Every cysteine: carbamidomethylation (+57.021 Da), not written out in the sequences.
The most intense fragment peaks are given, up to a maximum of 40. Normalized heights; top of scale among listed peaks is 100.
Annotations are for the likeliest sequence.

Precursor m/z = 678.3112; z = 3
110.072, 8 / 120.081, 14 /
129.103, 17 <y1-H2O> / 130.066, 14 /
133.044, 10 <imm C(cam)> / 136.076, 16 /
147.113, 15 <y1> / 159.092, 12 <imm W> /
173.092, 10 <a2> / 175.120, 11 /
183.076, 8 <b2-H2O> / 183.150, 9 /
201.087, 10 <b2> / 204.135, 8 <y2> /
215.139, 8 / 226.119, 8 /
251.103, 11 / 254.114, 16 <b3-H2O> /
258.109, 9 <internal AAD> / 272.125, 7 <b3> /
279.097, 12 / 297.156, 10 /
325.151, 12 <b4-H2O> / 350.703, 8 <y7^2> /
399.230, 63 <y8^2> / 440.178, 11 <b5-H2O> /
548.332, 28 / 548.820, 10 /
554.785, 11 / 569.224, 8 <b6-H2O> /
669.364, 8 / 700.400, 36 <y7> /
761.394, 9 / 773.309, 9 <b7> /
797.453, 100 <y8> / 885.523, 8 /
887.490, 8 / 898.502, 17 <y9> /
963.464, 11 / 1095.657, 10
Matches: {"EAAADEWTTCTPPTGLQGK": "90%"}
Modifications: only the fixed ones; Theoretical neutral mass: 2031.9208 Da; Precursor mass error: -4.4 ppm; Matched intensity: 63%; Bonds covered: 8 of 18; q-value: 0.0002; Protein: Titin (TTN, Q8WZ42); Location: 25970-25988; Taxon: Homo sapiens; Precursor neutral mass: 2031.912 Da

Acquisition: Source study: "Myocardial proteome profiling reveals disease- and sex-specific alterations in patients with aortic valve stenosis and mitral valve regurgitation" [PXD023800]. The origin of the sample is Homo sapiens. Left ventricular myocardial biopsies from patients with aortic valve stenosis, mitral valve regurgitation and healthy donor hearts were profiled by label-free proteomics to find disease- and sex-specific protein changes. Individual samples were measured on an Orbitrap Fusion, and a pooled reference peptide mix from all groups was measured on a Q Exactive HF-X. SDS lysis, bead homogenisation, SP3 clean-up, trypsin/LysC digestion, StageTips; pooled peptide reference; nanoLC C18 200-min gradient; Q Exactive HF-X Top20 DDA (reference) or Orbitrap Fusion (individual samples); label-free. enzyme=trypsin. The technique used to fragment the peptides was HCD.